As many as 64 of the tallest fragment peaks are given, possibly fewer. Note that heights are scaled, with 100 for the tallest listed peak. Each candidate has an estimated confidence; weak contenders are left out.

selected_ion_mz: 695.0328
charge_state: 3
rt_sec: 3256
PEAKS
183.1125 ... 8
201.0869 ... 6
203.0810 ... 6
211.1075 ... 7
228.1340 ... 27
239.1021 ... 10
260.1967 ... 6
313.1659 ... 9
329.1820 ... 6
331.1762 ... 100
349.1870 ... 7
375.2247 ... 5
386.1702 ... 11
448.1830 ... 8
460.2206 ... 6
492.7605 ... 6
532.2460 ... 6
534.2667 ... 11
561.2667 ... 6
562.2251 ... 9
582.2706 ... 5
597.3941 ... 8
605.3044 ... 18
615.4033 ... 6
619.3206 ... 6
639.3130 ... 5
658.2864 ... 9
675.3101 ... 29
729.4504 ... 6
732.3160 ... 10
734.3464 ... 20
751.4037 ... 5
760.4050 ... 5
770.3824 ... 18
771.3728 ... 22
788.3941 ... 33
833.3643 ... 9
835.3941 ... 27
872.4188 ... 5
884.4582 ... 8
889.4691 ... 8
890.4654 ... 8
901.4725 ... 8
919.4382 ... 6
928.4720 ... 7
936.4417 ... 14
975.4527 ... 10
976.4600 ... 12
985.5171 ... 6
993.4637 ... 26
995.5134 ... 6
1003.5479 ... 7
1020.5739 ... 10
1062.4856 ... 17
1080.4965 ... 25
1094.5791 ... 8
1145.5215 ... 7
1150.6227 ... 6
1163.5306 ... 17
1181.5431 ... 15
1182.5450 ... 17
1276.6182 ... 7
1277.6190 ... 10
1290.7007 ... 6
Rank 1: LNPADAPNPVVFVATK(+58.01)DTR
Confidence: less likely, 35%
Measured neutral mass: 2082.077 Da
Annotation: {"b2-NH3": 211.1075, "b2": 228.1340, "y17+++": 619.3206, "y13++": 751.4037, "b9-H2O": 872.4188, "y17++": 928.4720, "y8": 995.5134, "y9": 1094.5791, "y11": 1290.7007}

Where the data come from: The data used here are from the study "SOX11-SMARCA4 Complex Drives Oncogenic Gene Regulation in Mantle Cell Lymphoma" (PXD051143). Sampled organism(s): Homo sapiens. Experimental condition: strain: JVM2; material: nuclear protein extract; genotype: BioID2 only (control); treatment: doxycycline 0.1 ug/mL and biotin 50 uM; time: 24 h; extract: streptavidin pull-down of biotinylated proteins. Cleavage enzyme: trypsin. Spectra from Orbitrap Fusion Lumos, fragmentation method HCD.